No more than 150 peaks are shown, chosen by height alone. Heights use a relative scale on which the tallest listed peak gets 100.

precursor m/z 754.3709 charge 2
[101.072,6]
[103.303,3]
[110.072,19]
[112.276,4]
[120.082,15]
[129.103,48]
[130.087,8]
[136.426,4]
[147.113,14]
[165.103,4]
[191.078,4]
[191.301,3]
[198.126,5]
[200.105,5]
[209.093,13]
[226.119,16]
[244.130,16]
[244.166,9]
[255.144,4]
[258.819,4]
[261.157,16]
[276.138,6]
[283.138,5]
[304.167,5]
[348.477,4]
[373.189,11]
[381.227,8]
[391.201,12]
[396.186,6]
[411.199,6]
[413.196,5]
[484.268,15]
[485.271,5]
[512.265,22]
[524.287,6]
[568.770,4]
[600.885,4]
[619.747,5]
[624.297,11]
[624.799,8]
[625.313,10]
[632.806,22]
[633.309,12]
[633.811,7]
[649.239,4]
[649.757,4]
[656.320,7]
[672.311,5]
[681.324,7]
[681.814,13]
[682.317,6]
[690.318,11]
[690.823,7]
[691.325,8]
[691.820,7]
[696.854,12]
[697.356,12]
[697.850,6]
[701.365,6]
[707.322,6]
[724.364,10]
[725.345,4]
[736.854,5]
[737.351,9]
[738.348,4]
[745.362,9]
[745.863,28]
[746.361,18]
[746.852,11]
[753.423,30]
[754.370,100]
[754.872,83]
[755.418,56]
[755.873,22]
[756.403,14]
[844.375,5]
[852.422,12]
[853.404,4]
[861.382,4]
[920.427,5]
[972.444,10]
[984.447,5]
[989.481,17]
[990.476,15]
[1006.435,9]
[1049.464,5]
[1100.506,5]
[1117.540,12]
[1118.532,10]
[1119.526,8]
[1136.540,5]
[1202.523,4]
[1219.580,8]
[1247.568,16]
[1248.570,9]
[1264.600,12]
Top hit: none found
Measured neutral mass: 1506.727 Da

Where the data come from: The origin of the sample is Candida albicans. The sample: material: isolated mitochondria; extract: FASP trypsin digest. Digestion: trypsin. Spectra were recorded on LTQ Orbitrap Elite using HCD fragmentation.